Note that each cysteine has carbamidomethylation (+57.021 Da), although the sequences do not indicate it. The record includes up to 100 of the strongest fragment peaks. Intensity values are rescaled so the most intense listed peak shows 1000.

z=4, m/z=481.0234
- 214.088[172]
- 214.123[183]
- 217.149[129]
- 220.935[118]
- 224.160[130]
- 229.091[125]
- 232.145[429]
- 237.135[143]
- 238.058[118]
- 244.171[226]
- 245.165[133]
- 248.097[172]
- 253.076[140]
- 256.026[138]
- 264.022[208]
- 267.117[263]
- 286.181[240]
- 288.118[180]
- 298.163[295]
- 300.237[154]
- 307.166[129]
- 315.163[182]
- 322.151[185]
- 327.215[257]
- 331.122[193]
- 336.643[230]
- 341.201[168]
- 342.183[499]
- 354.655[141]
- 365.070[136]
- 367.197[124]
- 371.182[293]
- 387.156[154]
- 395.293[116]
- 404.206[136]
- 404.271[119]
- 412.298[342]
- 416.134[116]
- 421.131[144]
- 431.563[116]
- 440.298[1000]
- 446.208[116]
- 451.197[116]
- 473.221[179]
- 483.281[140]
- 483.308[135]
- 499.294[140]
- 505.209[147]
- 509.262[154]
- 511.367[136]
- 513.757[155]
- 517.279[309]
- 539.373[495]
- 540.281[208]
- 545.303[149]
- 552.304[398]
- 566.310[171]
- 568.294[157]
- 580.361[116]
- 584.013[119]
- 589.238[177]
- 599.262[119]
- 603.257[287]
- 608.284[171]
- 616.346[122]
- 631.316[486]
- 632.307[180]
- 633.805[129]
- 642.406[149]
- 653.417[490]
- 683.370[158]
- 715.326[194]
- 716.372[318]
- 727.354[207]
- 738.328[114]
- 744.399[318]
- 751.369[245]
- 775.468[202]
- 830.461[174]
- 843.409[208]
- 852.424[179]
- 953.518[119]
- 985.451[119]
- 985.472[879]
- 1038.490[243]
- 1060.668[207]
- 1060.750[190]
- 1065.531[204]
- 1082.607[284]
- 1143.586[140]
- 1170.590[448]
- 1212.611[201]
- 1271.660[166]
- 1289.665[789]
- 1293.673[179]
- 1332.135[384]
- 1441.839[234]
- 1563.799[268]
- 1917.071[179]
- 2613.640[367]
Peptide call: RGIIVNVIAPHAETAMTK
Assignment confidence: fairly confident
Alternative assignments: none found
Formula: C84H145N25O24S | Mass error: +1.6 ppm | Intensity explained: 16% | Bonds covered: 6 of 17 | From protein: Peroxisomal hydratase-dehydrogenase-epimerase (FOX2, Q02207) | Protein's organism: Saccharomyces cerevisiae | Observed mass: 1920.064 Da
Fragment ions: 751.369 y_7 | 985.472 y_9 | 327.215 b_3 | 440.298 b_4 | 539.373 b_5 | 653.417 b_6 | 1038.490 y_10-H2O

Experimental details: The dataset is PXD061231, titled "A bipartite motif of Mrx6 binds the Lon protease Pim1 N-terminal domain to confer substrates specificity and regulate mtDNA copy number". Taxonomy: Saccharomyces cerevisiae. Recorded for this sample: material: mitochondria. Protease: trypsin. Analysis was carried out on impact II. Fragments with a clear isotope pattern were recalculated as singly charged ions.